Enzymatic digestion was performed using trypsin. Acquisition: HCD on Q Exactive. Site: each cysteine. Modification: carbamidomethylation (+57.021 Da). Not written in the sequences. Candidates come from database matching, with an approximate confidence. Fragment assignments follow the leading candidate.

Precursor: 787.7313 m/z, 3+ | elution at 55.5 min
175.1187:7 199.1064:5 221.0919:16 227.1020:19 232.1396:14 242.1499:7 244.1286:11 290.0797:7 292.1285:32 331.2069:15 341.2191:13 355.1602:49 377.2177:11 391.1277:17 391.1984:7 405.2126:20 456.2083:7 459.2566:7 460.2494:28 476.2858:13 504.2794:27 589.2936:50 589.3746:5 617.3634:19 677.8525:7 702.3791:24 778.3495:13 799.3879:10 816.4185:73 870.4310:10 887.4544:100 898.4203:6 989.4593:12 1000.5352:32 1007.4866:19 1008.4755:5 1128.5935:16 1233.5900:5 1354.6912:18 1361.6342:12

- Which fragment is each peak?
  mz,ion
175.1187,y1
232.1396,y2
331.2069,y3
460.2494,y4
589.2936,y5
702.3791,y6
816.4185,y7
887.4544,y8
1000.5352,y9
1128.5935,y10
1354.6912,y12
677.8525,y12++
221.0919,b2
292.1285,b3
405.2126,b4
504.2794,b5
617.3634,b6
1007.4866,b9
1233.5900,b11
1361.6342,b12
799.3879,y7-NH3
870.4310,y8-NH3
377.2177,a4
476.2858,a5
199.1064,int. TP
227.1020,int. PE
242.1499,int. QI
290.0797,int. CE
341.2191,int. GALV
355.1602,int. PEQ
391.1277,int. CET
456.2083,int. TPEQ

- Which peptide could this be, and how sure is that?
  YGALVICETPEQIANLEEVGR
Probability correct: 99%

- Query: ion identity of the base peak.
  The ion y8 gives the peak at m/z 887.4544; it corresponds to the last 8 residues (ANLEEVGR), charge 1+.

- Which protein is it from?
  Elongation factor Ts, mitochondrial (Tsfm, Q9CZR8), residues 233 to 253.